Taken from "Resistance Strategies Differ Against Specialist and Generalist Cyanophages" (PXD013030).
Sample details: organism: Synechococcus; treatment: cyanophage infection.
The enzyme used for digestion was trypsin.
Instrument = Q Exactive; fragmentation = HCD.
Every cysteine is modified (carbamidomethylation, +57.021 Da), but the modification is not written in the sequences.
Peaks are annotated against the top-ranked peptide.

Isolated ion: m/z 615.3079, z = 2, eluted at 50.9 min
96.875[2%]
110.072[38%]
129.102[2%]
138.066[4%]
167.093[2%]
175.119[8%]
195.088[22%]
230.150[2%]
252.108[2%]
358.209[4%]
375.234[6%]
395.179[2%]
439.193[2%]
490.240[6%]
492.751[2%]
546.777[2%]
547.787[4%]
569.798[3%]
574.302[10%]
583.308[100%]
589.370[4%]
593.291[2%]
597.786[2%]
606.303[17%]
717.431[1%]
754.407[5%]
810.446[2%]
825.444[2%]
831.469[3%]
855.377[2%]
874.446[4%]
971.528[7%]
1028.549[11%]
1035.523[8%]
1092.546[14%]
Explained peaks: H immonium 110.07, a2 167.09, y1 175.12, b2 195.09, b3 252.11, y3-NH3 358.21, y3 375.23, y10²⁺ 546.78, p-CH4SO²⁺ 583.31, y5 589.37, p-H2O²⁺ 606.30, y6 717.43, y7 831.47, b8 855.38, y9-CH4SO 971.53, y10-CH4SO 1028.55, y9 1035.52, y10 1092.55
Best candidate: HGGM[Oxidation]NQTITVR (prob. 0.99)
Modified residues: oxidation on M4
Elemental formula: C49H84N18O17S
Explained intensity: 82%
Precursor neutral mass: 1228.601 Da